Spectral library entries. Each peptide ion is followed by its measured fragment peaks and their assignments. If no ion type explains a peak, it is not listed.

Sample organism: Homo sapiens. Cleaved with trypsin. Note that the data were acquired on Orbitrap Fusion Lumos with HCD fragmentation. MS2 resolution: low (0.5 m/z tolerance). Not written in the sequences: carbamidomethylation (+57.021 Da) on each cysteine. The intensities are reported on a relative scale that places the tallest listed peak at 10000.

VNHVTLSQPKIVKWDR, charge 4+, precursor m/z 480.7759
175.1 : 3774 <y1>
276.2 : 3112 <b5(2+)>
348.1 : 2868 <y8(3+)>
351.1 : 3231 <b3>
450.3 : 1740 <b4>
476.2 : 5457 <y3>
521.3 : 7314 <y8(2+)>
533.3 : 1637 <b5-H2O>
551.3 : 2347 <b5>
569.7 : 3065 <y14(3+)>
604.3 : 2305 <y4>
628.7 : 2214 <y10(2+)>
685.4 : 10000 <y11(2+)>
703.4 : 2622 <y5>
736.1 : 3367 <y12(2+)>
816.4 : 3012 <y6>
817.5 : 1885 <y6 M+1>
Certainty: very high, 99%

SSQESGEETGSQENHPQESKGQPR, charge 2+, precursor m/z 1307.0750
272.3 : 2380 <y2>
585.4 : 2739 <y5>
672.3 : 2863 <y6>
801.5 : 1624 <y7>
955.3 : 2371 <y17(2+)>
992.7 : 1289 <b10>
1026.6 : 10000 <y9>
1027.6 : 7635 <y9 M+1>
1156.3 : 1862 <y21(2+)>
1163.6 : 3555 <y10>
1164.7 : 2682 <y10 M+1>
1277.6 : 1558 <y11>
Certainty: very high, 99%

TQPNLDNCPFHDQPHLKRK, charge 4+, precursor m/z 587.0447
202.1 : 407 <a2>
212.1 : 1780 <b2-H2O>
230.1 : 2935 <b2>
544.3 : 394 <y4>
580.0 : 695 <y9(2+)>
635.9 : 992 <y15(3+)>
673.9 : 839 <y16(3+)>
702.0 : 2059 <y11(2+)>
706.3 : 10000 <y17(3+)>
778.5 : 646 <y6>
782.0 : 475 <y12(2+)>
839.1 : 1119 <y13(2+)>
896.7 : 1760 <y14(2+)>
906.6 : 428 <y7>
907.5 : 277 <y7 M+1>
953.4 : 3008 <y15(2+)>
1010.2 : 1776 <y16(2+)>
Certainty: very high, 99%